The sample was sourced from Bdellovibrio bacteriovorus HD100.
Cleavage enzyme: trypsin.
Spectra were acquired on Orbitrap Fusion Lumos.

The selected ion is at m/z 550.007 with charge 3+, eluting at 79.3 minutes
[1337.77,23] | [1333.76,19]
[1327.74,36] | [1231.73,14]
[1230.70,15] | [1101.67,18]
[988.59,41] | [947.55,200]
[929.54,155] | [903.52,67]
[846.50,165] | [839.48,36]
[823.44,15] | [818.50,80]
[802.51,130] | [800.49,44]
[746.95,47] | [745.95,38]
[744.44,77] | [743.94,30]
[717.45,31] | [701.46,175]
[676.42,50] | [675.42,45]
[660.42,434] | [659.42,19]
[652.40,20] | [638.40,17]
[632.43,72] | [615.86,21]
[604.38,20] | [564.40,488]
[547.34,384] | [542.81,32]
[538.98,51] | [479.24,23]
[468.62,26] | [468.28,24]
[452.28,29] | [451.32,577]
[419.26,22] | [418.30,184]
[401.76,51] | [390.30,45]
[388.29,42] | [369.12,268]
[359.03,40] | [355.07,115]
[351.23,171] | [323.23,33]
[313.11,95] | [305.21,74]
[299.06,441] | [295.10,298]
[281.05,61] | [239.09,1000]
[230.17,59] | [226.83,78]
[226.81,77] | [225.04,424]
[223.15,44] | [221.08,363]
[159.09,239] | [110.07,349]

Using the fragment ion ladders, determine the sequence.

Precursor (3+) at m/z 550.007: neutral mass 1646.999 Da.

For the y series, read from the C-terminus and start from water plus a proton (19.018):
y1 451.32: +432.30 = K(+304.21)
y2 564.40: +113.08 = L/I
y3 701.46: +137.06 = H
y4 802.51: +101.05 = T
y5 988.59: +186.08 = W
y6 1101.67: +113.08 = L/I
Gap from the last y ion to MH+: 546.34 = possibly E + L/I, after taking off the terminal +304.21 (order not shown)

The b ions, taken from the N-terminus, build up from a proton (1.007):
b1 418.30: +417.29 = L/I with the terminal +304.21
b2 547.34: +129.04 = E
b3 660.42: +113.08 = L/I
b4 846.50: +186.08 = W
b5 947.55: +101.05 = T
MH+ less water exceeds the last b ion by 682.45, corresponding to a gap that this step does not resolve

The matched peptide is [TMTpro]-IELWTHLK[TMTpro], calculated mass 1647.001 Da. Caveat: nothing in these steps tells L from I.

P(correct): 0.99
Peak identities: 110.07 (imm H) | 159.09 (imm W) | 305.21 (cleaved tag) | 351.23 (y3 2+) | 390.30 (a1) | 401.76 (y4 2+) | 418.30 (b1) | 451.32 (y1) | 542.81 (b6 2+) | 547.34 (b2) | 564.40 (y2) | 615.86 (y7 2+) | 632.43 (a3) | 660.42 (b3) | 701.46 (y3) | 802.51 (y4) | 846.50 (b4) | 929.54 (b5-H2O) | 947.55 (b5) | 988.59 (y5) | 1101.67 (y6)